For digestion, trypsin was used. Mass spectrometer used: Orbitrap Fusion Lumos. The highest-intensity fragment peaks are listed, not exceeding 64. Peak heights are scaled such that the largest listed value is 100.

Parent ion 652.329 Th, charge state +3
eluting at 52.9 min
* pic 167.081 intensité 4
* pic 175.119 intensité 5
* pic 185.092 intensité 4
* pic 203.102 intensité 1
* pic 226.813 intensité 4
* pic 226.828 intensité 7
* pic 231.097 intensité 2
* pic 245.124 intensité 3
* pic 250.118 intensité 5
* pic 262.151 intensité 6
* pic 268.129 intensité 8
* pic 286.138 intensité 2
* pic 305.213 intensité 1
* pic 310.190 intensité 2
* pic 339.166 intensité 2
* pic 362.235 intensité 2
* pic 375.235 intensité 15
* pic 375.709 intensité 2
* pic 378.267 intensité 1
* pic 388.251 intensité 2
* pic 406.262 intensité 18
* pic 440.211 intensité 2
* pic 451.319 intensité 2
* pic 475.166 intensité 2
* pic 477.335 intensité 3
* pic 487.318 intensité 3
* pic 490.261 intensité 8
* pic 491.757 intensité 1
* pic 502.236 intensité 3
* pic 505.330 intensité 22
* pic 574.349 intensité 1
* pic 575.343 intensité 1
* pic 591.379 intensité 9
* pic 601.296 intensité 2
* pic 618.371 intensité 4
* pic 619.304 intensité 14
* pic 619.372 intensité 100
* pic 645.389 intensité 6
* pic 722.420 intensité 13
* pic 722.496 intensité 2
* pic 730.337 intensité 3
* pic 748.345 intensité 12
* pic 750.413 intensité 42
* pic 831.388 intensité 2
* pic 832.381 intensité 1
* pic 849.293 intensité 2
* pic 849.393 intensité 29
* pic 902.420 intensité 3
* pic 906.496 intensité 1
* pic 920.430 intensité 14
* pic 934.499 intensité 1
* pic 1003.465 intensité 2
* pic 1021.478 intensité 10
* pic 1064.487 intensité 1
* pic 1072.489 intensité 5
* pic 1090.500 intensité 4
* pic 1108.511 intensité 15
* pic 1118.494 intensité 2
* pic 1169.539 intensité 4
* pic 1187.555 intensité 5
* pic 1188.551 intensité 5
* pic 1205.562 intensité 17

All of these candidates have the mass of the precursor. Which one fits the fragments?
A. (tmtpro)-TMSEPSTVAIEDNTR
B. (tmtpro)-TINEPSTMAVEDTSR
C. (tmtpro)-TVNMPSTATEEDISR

Chosen: C ((tmtpro)-TVNMPSTATEEDISR).

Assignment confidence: very strong
Assignments: 167.081 int PS-H2O; 175.119 y1+; 185.092 int PS; 203.102 int TE-CO; 231.097 int TE; 245.124 y2-NH3+; 262.151 y2+; 268.129 int PST-H2O; 286.138 int PST; 305.213 tag ion; 375.235 y3+; 378.267 a1+; 406.262 b1+; 475.166 int TEED; 477.335 a2+; 487.318 b2-H2O+; 490.261 y4+; 502.236 y9-H2O++; 505.330 b2+; 591.379 a3+; 601.296 y5-H2O+; 619.304 y5+; 619.372 b3+; 722.420 a4+; 730.337 y6-H2O+; 748.345 y6+; 750.413 b4+; 831.388 y7-H2O+; 849.393 y7+; 902.420 y8-H2O+; 920.430 y8+; 934.499 b6+; 1003.465 y9-H2O+; 1021.478 y9+; 1090.500 y10-H2O+; 1108.511 y10+; 1187.555 y11-H2O+; 1188.551 y11-H2O+ M+1; 1205.562 y11+